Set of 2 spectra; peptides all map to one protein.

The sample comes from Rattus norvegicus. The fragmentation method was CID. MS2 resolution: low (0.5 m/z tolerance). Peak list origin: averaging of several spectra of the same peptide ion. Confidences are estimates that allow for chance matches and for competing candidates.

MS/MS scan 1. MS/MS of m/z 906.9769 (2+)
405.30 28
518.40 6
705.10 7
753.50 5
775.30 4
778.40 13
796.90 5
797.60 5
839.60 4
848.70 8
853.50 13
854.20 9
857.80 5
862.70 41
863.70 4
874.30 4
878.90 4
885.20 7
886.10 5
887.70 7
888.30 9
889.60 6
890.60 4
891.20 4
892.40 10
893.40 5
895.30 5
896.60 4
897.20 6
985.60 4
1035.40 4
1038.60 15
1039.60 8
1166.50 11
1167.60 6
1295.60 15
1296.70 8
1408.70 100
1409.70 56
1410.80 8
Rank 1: VPARPAWFIQELPSMA [0.99]
Ion assignments: 405.30 y4 | 518.40 y5 | 775.30 y7 | 778.40 b7 | 853.50 b15-H2O^2+ | 862.70 b15^2+ | 888.30 y8 | 1035.40 y9 | 1038.60 b9 | 1039.60 b9 iso1 | 1166.50 b10 | 1167.60 b10 iso1 | 1295.60 b11 | 1296.70 b11 iso1 | 1408.70 b12 | 1409.70 b12 iso1

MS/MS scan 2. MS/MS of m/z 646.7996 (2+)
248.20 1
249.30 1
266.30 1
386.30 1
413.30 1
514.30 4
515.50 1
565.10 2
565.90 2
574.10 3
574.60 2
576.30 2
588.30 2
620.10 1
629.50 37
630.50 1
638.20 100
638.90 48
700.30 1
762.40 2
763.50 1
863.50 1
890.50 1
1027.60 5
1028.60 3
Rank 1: QHHQWYHEK [0.99]
Ion assignments: 248.20 b2-H2O | 413.30 y3 | 638.20 parent-H2O^2+ | 762.40 y5 | 763.50 y5 iso1 | 1027.60 y7 | 1028.60 y7 iso1

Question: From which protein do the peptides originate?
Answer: 3-oxo-5-alpha-steroid 4-dehydrogenase 1 (Srd5a1, P24008).

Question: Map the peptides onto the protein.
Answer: VPARPAWFIQELPSMA (50-65), QHHQWYHEK (235-243).

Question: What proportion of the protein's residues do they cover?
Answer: Residues covered: 25; residues in the protein: 259; coverage: 10%.